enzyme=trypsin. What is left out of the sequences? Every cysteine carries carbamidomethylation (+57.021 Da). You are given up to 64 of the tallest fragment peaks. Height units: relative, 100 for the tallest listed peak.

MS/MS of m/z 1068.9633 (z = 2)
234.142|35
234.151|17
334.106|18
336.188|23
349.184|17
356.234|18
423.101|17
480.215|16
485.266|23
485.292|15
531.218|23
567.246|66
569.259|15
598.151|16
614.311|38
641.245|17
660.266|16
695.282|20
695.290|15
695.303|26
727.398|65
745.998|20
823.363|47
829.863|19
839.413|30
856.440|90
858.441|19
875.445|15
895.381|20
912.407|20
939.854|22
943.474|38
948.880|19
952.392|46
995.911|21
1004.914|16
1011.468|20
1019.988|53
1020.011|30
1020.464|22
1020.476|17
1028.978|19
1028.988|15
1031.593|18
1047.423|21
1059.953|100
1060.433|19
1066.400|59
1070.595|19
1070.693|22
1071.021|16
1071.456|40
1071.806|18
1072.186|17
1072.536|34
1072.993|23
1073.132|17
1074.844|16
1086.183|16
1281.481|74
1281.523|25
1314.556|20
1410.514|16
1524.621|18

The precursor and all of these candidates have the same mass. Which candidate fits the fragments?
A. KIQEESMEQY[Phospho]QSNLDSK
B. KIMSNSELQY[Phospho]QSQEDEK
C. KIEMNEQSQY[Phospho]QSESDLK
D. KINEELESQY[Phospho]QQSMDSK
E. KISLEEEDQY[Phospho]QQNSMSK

KINEELESQY[Phospho]QQSMDSK (D). b and y ions matched to peaks: 4 for A, 2 for B, 2 for C, 19 for D and 5 for E.

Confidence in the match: 99%
Matched peaks:
* 1059.953 = parent-H2O^2
* 856.440 = b7
* 1281.481 = y10
* 567.246 = y5
* 727.398 = b6
* 1066.400 = y8
* 1019.988 = parent-H3PO4^2
* 823.363 = y7
* 952.392 = b15^2
* 943.474 = b8
* 614.311 = b5
* 234.142 = y2
* 839.413 = b7-NH3
* 695.303 = y6
* 485.266 = b4
* 939.854 = y15-NH3^2
* 995.911 = b16^2
* 1314.556 = b10
* 1060.433 = parent-NH3^2
* 334.106 = SMD internal
* 356.234 = b3
* 641.245 = y10^2
* 480.215 = y4
* 1004.914 = y16^2
* 1410.514 = y11